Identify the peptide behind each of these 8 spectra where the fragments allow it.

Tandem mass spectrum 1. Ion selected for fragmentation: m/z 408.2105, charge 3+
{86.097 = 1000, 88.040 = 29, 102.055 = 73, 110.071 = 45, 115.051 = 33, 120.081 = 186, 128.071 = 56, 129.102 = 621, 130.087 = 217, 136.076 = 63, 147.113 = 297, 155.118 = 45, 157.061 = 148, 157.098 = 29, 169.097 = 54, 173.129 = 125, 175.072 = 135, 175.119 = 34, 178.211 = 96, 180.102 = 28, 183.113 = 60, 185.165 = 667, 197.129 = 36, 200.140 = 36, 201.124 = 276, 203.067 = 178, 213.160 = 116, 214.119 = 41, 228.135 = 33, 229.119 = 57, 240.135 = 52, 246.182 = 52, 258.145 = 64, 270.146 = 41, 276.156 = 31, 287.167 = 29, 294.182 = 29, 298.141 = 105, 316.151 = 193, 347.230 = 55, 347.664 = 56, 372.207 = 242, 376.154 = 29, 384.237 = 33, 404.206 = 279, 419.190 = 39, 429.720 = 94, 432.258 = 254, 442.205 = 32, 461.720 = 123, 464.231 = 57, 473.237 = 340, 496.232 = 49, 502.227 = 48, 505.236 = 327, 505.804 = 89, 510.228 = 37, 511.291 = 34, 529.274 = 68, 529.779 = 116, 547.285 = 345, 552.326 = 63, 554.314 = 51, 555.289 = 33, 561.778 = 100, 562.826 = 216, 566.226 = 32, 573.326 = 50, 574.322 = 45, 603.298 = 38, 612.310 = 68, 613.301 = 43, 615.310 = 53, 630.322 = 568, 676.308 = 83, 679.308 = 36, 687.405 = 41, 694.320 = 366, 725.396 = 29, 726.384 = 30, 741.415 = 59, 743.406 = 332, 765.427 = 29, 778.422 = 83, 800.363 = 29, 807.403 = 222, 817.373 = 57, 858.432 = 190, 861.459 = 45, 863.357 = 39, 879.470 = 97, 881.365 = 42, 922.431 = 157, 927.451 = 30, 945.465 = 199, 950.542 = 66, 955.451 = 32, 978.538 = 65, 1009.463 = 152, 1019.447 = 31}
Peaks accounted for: 86.097 is Imm-L/I | 88.040 is Imm-D | 102.055 is Imm-E | 129.102 is y1-H2O | 130.087 is y1-NH3 | 147.113 is y1 | 173.129 is int. LS-CO | 175.072 is int. SD-CO | 183.113 is int. LS-H2O | 185.165 is a2 | 201.124 is int. LS | 203.067 is int. SD | 213.160 is b2 | 229.119 is int. DL | 258.145 is y2-H2O | 276.156 is y2 | 298.141 is int. LSD-H2O | 316.151 is int. LSD | 347.664 is y5²⁺ | 372.207 is y6-CH4SO²⁺ | 376.154 is int. DLM[+15.9949] | 404.206 is y6²⁺ | 429.720 is y7-CH4SO²⁺ | 432.258 is y3 | 461.720 is y7²⁺ | 473.237 is y8-CH4SO²⁺ | 496.232 is y8-H2O²⁺ | 505.236 is y8²⁺ | 529.274 is y4-H2O | 529.779 is y9-CH4SO²⁺ | 547.285 is y4 | 561.778 is y9²⁺ | 630.322 is y5-CH4SO | 676.308 is y5-H2O | 694.320 is y5 | 743.406 is y6-CH4SO | 807.403 is y6 | 858.432 is y7-CH4SO | 922.431 is y7 | 945.465 is y8-CH4SO | 1009.463 is y8
First choice: VLSDLM[+15.9949]DREK at M+1
Assignment confidence: 99%
Cleavages seen: 9 of 9 | Order not shown by the fragments: none

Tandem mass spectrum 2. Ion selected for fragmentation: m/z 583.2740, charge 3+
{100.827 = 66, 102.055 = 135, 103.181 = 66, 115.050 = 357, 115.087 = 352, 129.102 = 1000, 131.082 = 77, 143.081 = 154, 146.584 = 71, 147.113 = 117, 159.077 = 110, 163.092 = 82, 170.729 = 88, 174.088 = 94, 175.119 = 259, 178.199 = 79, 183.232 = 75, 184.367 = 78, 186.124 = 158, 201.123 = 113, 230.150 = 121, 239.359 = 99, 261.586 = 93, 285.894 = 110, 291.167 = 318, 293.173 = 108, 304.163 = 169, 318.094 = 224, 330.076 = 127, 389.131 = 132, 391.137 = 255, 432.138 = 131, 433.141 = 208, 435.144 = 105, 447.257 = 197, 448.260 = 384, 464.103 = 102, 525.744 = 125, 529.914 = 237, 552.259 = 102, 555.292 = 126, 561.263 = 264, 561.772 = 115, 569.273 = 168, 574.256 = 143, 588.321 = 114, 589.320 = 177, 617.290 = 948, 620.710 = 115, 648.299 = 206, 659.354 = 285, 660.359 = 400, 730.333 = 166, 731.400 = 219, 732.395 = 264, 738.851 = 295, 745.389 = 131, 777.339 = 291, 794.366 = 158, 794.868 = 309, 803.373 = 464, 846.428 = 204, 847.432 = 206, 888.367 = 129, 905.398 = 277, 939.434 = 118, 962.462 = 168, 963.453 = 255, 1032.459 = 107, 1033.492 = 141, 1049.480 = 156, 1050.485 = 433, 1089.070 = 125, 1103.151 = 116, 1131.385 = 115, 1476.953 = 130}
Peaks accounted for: 102.055 is Imm-E | 175.119 is y1 | 304.163 is y2 | 648.299 is y5 | 730.333 is y12-NH3²⁺ | 738.851 is y12²⁺ | 777.339 is y6 | 794.366 is y13-H2O²⁺ | 794.868 is y13-H2O²⁺ M+1 | 803.373 is y13²⁺ | 888.367 is y7-NH3 | 905.398 is y7 | 1033.492 is y8
First choice: [+42.0106]-VEGKEEKQENTEER at M+1
Assignment confidence: 90%
Cleavages seen: 8 of 13 | Order not shown by the fragments: G3-E6, N10-E12

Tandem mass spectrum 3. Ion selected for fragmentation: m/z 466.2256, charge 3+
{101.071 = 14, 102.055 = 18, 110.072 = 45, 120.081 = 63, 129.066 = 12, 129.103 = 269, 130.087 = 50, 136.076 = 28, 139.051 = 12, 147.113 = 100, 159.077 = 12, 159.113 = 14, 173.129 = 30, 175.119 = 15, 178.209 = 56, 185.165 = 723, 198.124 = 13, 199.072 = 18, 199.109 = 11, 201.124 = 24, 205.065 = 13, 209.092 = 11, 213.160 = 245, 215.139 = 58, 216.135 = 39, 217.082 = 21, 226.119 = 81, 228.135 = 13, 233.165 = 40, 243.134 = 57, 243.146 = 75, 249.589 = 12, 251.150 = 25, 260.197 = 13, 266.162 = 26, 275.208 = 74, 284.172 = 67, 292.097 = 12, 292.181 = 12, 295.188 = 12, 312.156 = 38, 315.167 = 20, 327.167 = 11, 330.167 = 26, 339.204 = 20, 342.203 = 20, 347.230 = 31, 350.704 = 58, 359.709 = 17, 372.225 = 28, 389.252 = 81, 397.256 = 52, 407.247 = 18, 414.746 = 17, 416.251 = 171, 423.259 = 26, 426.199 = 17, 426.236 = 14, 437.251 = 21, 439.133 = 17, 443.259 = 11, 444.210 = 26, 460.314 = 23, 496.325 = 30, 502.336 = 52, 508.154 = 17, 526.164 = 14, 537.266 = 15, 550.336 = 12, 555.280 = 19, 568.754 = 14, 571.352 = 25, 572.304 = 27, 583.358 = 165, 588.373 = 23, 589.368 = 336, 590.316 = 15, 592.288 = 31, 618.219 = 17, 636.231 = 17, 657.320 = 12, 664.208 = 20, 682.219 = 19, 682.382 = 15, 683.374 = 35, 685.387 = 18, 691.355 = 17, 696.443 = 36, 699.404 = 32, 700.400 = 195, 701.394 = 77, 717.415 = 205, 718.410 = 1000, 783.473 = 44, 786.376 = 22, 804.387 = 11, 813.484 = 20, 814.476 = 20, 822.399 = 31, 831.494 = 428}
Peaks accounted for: no assignments
First choice: unknown

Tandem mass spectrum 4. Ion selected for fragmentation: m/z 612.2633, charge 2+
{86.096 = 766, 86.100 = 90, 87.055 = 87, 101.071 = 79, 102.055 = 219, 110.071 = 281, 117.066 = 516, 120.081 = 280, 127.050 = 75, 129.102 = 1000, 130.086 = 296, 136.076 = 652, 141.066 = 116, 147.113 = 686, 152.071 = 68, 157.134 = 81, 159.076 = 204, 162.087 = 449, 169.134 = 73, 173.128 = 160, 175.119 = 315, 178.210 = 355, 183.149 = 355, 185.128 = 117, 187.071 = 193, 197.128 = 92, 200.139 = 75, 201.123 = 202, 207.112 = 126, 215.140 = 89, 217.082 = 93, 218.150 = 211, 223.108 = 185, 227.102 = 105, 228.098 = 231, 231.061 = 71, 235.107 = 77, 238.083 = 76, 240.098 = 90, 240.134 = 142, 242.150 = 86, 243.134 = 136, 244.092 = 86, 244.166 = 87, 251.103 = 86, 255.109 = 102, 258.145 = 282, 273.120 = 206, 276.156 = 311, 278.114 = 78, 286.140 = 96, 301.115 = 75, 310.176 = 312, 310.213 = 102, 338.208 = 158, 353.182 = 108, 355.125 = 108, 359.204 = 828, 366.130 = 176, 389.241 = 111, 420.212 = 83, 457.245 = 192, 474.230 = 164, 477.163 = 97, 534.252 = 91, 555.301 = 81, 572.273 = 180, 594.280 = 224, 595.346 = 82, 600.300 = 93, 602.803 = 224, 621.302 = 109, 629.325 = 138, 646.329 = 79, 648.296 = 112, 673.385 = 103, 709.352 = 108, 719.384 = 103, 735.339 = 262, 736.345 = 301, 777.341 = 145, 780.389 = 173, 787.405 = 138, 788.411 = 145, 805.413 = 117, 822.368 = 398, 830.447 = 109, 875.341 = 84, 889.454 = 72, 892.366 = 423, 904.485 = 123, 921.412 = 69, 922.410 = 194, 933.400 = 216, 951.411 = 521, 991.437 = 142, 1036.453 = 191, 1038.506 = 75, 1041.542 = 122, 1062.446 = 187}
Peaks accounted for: 101.071 is Imm-Q | 102.055 is Imm-E | 120.081 is Imm-F | 129.102 is y1-H2O | 130.086 is y1-NH3 | 136.076 is Imm-Y | 147.113 is y1 | 310.176 is y2 | 366.130 is int. SYD | 457.245 is y3 | 572.273 is y4 | 735.339 is y5 | 736.345 is y5 M+1 | 822.368 is y6 | 933.400 is y7-H2O | 951.411 is y7 | 1062.446 is y8-NH3
First choice: [+42.0106]-TQESYDFYK at M+1
Assignment confidence: 60%
Other candidates: [+42.0106]-TQ[+0.9840]ESYDFYK (prob. 30%)
Deamidation and a 13C precursor both add about 1 Da.

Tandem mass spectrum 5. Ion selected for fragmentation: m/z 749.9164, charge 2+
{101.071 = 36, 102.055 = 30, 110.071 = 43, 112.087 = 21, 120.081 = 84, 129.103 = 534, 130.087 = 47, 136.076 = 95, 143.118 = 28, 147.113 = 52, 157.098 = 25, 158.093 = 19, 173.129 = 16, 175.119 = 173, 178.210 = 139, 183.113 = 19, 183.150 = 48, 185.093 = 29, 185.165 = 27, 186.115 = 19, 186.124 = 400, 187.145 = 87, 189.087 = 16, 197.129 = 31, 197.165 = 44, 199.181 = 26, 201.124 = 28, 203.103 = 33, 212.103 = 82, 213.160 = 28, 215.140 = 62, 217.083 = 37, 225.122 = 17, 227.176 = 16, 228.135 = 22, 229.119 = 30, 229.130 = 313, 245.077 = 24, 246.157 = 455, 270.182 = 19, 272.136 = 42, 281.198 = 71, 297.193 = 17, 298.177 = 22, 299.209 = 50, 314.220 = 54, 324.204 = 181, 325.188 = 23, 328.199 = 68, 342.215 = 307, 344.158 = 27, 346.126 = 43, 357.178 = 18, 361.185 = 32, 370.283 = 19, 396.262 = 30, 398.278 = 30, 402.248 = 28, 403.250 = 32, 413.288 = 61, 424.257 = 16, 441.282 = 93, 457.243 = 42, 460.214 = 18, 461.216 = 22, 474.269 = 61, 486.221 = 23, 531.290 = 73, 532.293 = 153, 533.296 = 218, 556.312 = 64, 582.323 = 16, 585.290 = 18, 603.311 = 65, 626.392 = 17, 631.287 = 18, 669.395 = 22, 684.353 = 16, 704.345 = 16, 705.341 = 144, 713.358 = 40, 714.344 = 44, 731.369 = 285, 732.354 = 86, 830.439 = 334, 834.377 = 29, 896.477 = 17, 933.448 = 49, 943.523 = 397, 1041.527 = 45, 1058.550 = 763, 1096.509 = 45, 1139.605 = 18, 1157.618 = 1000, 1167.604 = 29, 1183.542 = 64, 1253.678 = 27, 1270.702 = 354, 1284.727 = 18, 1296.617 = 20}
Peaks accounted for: 112.087 is Imm-R-NH3 | 158.093 is y1-NH3 | 175.119 is y1 | 185.165 is a2 | 213.160 is b2 | 229.130 is y2-NH3 | 246.157 is y2 | 342.215 is y3-NH3 | 357.178 is int. DIGA | 457.243 is y4-NH3 | 474.269 is y4 | 830.439 is y8 | 1041.527 is y10-NH3 | 1058.550 is y10 | 1253.678 is b12
First choice: VLDILN[+0.9840]DIGADIAR
Assignment confidence: 70%
Other candidates: VLDIN[+0.9840]LDIGADIAR (prob. 15%)
The order of two neighbouring residues is in doubt.

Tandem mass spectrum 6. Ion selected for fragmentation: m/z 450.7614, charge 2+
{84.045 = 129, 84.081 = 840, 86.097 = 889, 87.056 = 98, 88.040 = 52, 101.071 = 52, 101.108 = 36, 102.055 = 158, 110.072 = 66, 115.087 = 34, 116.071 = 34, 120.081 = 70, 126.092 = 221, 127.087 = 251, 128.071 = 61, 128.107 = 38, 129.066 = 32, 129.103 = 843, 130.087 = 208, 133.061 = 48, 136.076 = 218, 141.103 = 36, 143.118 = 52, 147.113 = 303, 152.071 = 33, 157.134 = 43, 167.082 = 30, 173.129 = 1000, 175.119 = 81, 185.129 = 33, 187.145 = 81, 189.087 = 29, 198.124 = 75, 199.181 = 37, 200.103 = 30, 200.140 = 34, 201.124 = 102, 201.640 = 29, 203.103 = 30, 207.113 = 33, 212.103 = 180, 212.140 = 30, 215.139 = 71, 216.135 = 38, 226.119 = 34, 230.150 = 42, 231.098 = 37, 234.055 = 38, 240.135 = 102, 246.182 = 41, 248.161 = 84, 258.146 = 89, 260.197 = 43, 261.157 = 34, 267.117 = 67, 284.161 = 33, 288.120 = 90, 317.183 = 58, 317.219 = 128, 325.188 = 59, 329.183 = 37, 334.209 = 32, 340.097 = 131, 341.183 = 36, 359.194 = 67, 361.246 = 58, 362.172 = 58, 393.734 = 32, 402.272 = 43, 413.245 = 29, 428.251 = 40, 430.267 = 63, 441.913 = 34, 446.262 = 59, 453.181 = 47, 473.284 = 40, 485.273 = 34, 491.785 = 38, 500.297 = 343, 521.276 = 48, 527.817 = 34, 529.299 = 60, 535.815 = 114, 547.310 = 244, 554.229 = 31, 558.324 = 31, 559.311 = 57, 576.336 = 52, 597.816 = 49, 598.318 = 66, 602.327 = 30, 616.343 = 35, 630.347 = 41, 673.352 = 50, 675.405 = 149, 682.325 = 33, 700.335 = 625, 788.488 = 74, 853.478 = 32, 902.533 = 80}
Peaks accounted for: 84.045 is a1 | 84.081 is Imm-K-NH3 | 86.097 is Imm-L/I | 101.108 is Imm-K | 102.055 is Imm-E | 129.103 is y1-H2O | 130.087 is y1-NH3 | 147.113 is y1 | 207.113 is b2-H2O | 230.150 is y2-H2O | 248.161 is y2 | 361.246 is y3 | 428.251 is int. IKGE | 521.276 is b5-H2O | 529.299 is y5-H2O | 547.310 is y5 | 675.405 is y6 | 788.488 is y7
First choice: [-18.0106]-EIKGEITK at M+1
Assignment confidence: 90%
Cleavages seen: 6 of 7 | Order not shown by the fragments: G4-E5

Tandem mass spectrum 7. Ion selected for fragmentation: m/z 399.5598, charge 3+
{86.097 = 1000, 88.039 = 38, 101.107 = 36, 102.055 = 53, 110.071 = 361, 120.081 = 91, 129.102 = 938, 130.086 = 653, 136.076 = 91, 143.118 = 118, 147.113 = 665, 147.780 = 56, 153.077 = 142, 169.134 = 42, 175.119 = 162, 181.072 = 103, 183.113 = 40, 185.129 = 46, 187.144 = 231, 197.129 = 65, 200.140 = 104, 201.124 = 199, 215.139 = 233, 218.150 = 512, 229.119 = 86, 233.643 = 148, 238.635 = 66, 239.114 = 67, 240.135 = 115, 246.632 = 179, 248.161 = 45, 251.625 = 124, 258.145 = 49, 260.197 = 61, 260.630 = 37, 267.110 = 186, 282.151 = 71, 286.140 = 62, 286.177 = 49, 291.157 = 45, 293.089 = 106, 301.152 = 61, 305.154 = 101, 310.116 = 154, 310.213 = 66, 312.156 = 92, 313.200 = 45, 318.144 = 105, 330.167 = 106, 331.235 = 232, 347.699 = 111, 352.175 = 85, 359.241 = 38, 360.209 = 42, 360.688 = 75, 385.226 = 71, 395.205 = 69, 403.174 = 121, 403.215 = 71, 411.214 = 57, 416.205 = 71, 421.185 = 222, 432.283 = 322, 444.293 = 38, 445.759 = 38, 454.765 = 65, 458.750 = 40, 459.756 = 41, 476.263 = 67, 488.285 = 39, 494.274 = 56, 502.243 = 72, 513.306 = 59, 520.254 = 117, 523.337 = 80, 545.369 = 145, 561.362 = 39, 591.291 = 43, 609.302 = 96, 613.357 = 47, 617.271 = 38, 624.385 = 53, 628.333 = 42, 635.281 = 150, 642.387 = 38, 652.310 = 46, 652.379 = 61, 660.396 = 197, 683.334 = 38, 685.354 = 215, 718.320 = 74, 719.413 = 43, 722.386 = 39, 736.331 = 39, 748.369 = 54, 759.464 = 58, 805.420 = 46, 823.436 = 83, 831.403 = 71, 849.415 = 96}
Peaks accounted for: 86.097 is Imm-L/I | 88.039 is Imm-D | 101.107 is Imm-K | 102.055 is Imm-E | 110.071 is Imm-H | 129.102 is y1-H2O | 130.086 is y1-NH3 | 147.113 is y1 | 200.140 is y2-H2O | 201.124 is y2-NH3 | 218.150 is y2 | 286.177 is int. TLA | 312.156 is int. DLT-H2O | 330.167 is int. DLT | 331.235 is y3 | 432.283 is y4 | 545.369 is y5 | 642.387 is y6-H2O | 660.396 is y6 | 759.464 is y7
First choice: [+42.0106]-HEKVDLTLAK at M+1
Assignment confidence: 90%
Cleavages seen: 7 of 9 | Order not shown by the fragments: H1-K3

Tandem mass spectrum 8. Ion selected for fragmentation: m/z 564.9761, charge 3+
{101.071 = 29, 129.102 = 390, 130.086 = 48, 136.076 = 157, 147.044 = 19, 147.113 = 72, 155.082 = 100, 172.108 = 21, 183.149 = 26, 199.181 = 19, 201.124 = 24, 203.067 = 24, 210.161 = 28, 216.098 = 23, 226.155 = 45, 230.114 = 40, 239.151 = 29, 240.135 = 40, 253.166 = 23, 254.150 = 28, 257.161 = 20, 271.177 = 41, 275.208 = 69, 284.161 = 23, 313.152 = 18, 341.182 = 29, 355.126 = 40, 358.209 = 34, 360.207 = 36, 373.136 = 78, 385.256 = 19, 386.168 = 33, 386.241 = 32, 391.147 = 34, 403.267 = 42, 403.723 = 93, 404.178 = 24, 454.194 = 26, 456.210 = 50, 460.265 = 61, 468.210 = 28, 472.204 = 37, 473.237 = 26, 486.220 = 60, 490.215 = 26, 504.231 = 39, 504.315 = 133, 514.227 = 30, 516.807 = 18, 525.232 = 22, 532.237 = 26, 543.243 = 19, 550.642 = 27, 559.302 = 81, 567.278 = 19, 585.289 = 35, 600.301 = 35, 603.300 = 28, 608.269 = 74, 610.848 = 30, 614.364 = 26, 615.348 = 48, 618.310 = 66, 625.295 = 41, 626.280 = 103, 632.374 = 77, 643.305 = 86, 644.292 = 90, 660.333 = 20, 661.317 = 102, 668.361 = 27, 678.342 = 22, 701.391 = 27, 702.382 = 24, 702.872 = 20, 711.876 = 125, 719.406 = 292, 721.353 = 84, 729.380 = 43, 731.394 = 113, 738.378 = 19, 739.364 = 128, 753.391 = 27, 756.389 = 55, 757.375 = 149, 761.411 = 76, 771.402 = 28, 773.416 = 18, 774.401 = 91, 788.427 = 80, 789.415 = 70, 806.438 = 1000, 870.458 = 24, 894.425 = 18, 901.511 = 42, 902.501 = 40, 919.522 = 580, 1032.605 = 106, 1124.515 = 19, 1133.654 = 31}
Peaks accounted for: no assignments
First choice: no reliable match

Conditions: The biological material was derived from Borreliella burgdorferi. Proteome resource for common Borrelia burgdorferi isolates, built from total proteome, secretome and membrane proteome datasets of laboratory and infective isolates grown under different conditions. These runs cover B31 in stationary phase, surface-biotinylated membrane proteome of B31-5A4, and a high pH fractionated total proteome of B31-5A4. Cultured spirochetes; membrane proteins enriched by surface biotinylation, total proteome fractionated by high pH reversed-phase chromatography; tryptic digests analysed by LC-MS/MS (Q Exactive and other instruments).